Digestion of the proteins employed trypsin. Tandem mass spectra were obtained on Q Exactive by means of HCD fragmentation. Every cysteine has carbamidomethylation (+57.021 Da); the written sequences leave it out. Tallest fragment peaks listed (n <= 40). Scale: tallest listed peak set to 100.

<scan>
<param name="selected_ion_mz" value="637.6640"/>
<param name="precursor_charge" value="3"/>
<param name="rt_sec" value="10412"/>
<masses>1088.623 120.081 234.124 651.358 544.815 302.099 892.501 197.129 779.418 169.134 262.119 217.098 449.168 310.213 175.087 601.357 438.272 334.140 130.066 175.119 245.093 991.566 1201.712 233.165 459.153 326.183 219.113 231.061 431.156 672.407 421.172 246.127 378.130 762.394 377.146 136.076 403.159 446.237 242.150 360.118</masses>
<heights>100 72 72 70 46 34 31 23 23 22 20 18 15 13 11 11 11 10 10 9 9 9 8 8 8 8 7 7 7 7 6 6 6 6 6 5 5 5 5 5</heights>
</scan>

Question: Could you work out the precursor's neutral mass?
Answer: Using (m/z − 1.00728) × 3, the mass is 1909.970 Da.

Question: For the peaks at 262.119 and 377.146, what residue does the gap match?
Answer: Subtraction gives 115.027, which matches the residue mass of aspartate (D) (115.027).

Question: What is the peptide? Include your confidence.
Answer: NFDDAFLPVLQPHLER - very high

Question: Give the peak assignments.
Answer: 120.081 -> imm F, 169.134 -> int PV-CO, 175.119 -> y1, 197.129 -> int PV, 219.113 -> int AF, 231.061 -> int DD, 234.124 -> a2, 242.150 -> int LQ, 245.093 -> b2-NH3, 262.119 -> b2, 302.099 -> int DDA, 310.213 -> int LPV, 326.183 -> y5++, 334.140 -> int DAF, 360.118 -> b3-NH3, 377.146 -> b3, 378.130 -> int FDD, 438.272 -> int PVLQ, 449.168 -> int FDDA, 544.815 -> y9++, 601.357 -> y10++, 651.358 -> y5, 762.394 -> y6-NH3, 779.418 -> y6, 892.501 -> y7, 991.566 -> y8, 1088.623 -> y9, 1201.712 -> y10

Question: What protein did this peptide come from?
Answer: Proteasome activator subunit 4 (PSME4, A0A8V0Z0G8, Gallus gallus), residues 1349 to 1364.

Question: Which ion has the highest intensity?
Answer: The m/z 1088.623 peak is y9, meaning the last 9 residues (PVLQPHLER), charge 1+.